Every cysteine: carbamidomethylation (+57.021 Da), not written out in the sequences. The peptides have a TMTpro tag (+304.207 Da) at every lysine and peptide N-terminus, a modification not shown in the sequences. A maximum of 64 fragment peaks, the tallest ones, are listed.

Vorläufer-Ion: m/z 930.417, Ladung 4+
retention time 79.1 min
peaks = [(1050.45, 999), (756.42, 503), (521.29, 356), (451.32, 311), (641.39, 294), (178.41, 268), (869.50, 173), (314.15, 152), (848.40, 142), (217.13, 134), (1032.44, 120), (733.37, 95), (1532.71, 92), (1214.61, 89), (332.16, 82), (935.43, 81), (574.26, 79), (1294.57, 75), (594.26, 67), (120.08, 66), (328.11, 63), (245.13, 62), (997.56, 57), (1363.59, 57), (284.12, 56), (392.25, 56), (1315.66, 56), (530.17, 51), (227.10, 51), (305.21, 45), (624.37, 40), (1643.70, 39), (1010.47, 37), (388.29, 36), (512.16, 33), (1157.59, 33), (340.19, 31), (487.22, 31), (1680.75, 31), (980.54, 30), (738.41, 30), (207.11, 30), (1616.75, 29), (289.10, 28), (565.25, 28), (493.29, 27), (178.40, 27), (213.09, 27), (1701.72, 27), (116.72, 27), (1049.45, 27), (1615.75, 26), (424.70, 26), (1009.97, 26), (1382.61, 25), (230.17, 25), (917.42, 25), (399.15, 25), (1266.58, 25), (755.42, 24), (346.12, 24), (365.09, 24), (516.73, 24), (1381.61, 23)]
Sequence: SEPDDSDPFSFDGPEIM(+15.99)GCTGCQIDW(+3.99)K
Probability correct: 90%
Mods: oxidation on M17 and oxidation to kynurenine on W26
Elemental formula: C146[13C]14H238N34[15N]4O57S3
Calculated mass: 3717.6406 Da
Explained intensity: 88%
Protein match: Nucleosome assembly protein 1-like 1 (NAP1L1, P55209)
Position in protein: 237-263
What each peak is: 1050.45 (b7) | 756.42 (y3) | 521.29 (b2) | 451.32 (y1) | 641.39 (y2) | 869.50 (y4) | 314.15 (int. PFS-H2O) | 848.40 (b5) | 217.13 (int. PF-CO) | 1032.44 (b7-H2O) | 733.37 (b4) | 1532.71 (y10) | 1214.61 (y7) | 332.16 (int. PFS) | 935.43 (b6) | 1294.57 (b9) | 594.26 (int. PFSFD) | 120.08 (imm F) | 328.11 (int. PDD) | 245.13 (int. PF) | 997.56 (y5) | 1363.59 (b10-H2O) | 284.12 (int. GPE) | 392.25 (b1) | 1315.66 (y8) | 530.17 (int. PDDSD) | 227.10 (int. EP) | 305.21 (tag ion) | 624.37 (y2-NH3) | 1643.70 (b12) | 1010.47 (y14++ iso1) | 1157.59 (y6) | 340.19 (int. PEI) | 487.22 (int. PEIM(+15.99)) | 980.54 (y5-NH3) | 738.41 (y3-H2O) | 1616.75 (y11-CH4SO iso1) | 289.10 (int. CQ) | 493.29 (a2) | 213.09 (int. PD) | 1615.75 (y11-CH4SO) | 1009.97 (y14++) | 1382.61 (b10 iso1) | 917.42 (b6-H2O) | 399.15 (int. DGPE) | 1266.58 (a9) | 346.12 (int. GCQ) | 365.09 (int. M(+15.99)GC) | 1381.61 (b10)

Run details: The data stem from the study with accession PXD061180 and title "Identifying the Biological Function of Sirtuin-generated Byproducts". Species sampled: Homo sapiens. Recorded for this sample: strain: HCT116; material: cell lysate; extract: soluble fraction after 48-58 °C heat gradient; multiplexed treatments: water control, O-acetyl-ADP-ribose, ADP-ribose, nicotinamide, NAD, AMP (1 mM each). Proteolysis was carried out with trypsin. The mass spectrometer used was Orbitrap Fusion Lumos, with HCD as the fragmentation method.